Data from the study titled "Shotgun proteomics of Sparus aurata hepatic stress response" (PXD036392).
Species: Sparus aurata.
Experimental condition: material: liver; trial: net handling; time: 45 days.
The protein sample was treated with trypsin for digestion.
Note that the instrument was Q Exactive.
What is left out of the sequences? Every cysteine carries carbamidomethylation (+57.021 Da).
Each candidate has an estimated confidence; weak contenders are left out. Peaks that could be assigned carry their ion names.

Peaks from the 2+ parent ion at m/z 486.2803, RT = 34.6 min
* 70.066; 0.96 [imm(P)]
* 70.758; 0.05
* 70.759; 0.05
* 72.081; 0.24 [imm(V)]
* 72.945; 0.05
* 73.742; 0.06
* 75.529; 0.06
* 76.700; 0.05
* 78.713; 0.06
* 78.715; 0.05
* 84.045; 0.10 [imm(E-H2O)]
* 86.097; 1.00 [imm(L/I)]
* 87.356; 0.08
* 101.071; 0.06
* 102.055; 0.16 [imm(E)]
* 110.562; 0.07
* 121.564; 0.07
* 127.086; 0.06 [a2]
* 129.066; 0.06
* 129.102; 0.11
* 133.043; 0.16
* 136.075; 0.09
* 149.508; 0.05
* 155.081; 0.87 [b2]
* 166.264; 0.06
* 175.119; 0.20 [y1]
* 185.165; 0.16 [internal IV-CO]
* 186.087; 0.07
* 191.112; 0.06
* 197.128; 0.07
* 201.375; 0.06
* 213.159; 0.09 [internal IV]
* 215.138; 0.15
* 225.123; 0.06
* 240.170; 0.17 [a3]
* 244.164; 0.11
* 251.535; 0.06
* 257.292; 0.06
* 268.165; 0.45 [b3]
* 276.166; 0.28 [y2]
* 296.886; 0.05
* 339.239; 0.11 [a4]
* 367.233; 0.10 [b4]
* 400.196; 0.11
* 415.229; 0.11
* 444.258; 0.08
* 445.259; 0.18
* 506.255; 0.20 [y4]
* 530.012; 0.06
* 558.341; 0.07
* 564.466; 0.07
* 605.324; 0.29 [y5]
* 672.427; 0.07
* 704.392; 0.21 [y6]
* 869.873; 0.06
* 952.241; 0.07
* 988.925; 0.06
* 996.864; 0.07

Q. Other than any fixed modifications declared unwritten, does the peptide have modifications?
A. None.

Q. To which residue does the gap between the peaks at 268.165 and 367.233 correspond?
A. The difference is 99.068, which corresponds to valine (V), residue mass 99.068.

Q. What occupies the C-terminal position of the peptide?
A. Arginine, written R.

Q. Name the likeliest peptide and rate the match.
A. PGIVVTETR
Match confidence: near certain
Next best: none

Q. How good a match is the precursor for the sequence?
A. The expected m/z is 486.2796, making the error +1.3 ppm.

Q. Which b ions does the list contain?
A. b2, b3 and b4.

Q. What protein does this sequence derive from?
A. Elongation factor 2 (A0A1S6JYU2), residues 789 to 797; the same sequence is also encoded elsewhere (other genes: 1).

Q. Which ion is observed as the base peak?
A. That peak, m/z 86.097, is imm(L/I): the immonium ion of leucine or isoleucine.